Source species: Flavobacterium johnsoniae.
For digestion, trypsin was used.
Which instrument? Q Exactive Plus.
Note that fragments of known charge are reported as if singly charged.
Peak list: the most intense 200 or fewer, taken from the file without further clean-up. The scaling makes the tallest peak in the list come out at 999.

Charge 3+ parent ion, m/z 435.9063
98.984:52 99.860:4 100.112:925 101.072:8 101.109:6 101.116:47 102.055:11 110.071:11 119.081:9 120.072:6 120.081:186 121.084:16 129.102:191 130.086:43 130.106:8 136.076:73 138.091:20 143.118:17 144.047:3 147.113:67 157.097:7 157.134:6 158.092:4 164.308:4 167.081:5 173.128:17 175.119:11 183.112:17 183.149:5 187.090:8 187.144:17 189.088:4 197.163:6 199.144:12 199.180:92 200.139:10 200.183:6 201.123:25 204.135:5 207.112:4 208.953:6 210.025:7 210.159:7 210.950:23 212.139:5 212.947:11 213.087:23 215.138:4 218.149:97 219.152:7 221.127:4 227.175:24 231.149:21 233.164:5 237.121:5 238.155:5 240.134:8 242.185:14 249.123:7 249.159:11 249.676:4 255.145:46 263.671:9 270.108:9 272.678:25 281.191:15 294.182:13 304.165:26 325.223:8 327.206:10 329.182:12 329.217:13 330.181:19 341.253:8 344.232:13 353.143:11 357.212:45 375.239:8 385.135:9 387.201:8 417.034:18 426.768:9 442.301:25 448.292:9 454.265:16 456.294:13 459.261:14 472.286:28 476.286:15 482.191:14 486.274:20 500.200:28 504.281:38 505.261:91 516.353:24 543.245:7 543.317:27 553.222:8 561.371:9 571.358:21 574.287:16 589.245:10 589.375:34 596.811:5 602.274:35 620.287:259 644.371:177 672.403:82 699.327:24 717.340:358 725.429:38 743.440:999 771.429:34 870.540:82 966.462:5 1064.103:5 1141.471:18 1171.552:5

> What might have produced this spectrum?
IKVTFPN[Deamidated]GTEAK
Est. probability: 99%
Runners-up: none close

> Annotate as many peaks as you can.
101.109 (Imm-K); 102.055 (Imm-E); 120.081 (Imm-F); 121.084 (Imm-F iso1); 129.102 (y1-H2O+); 130.086 (y1-NH3+); 130.106 (y1-H2O+ iso1); 147.113 (y1+); 200.139 (y2-H2O+); 201.123 (y2-NH3+); 218.149 (y2+); 219.152 (y2+ iso1); 242.185 (b2+); 270.108 (internal PN[Deamidated]G); 329.182 (y3-H2O+); 329.217 (internal KVT); 341.253 (b3+); 442.301 (b4+); 476.286 (internal KVTF); 500.200 (internal PN[Deamidated]GTE); 505.261 (y5+); 561.371 (a5+); 571.358 (b5-H2O+); 589.375 (b5+); 596.811 (y11++); 602.274 (y6-H2O+); 620.287 (y6+); 699.327 (y7-H2O+); 717.340 (y7+)

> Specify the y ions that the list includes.
y1, y2, y5, y6, y7 and y11.